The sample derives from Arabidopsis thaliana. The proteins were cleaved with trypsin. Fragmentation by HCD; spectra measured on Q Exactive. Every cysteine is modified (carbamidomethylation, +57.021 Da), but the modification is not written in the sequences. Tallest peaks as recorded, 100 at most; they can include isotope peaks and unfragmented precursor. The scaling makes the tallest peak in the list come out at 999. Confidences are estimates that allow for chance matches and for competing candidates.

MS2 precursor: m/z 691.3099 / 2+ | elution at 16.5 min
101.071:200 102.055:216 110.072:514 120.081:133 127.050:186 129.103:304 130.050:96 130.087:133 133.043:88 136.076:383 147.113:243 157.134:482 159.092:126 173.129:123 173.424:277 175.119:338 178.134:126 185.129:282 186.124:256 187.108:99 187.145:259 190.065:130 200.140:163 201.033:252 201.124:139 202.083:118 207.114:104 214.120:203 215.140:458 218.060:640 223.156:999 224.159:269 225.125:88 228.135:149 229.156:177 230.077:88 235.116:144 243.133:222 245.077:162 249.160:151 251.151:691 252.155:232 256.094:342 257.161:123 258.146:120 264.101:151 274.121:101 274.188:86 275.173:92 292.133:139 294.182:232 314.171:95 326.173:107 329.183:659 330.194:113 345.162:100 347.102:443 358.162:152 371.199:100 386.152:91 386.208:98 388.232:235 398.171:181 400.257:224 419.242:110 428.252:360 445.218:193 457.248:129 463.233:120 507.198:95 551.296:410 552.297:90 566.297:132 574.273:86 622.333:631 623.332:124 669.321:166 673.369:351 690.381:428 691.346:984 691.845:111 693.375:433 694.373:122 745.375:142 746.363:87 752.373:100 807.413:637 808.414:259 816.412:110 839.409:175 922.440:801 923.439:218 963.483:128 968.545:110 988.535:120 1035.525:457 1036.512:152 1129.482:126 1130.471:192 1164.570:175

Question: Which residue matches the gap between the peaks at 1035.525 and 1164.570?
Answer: The spacing comes out at 129.045. That corresponds to glutamate (E), residue mass 129.043.

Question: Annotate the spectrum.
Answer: 175.12 = y1, 274.19 = y2, 388.23 = y3, 551.30 = y4, 622.33 = y5, 693.38 = y6, 807.41 = y7, 922.44 = y8, 1035.53 = y9, 1164.57 = y10, 218.06 = b2, 347.10 = b3, 257.16 = y2-17, 574.27 = y10-17^2, 190.07 = a2, 358.16 = int(ELD), 102.06 = imm E, 133.04 = imm C(cam), 136.08 = imm Y, 552.30 = y4 iso1, 623.33 = y5 iso1, 694.37 = y6 iso1, 808.41 = y7 iso1, 923.44 = y8 iso1

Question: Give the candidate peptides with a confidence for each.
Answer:
- GCELDNAAYNVR [0.90]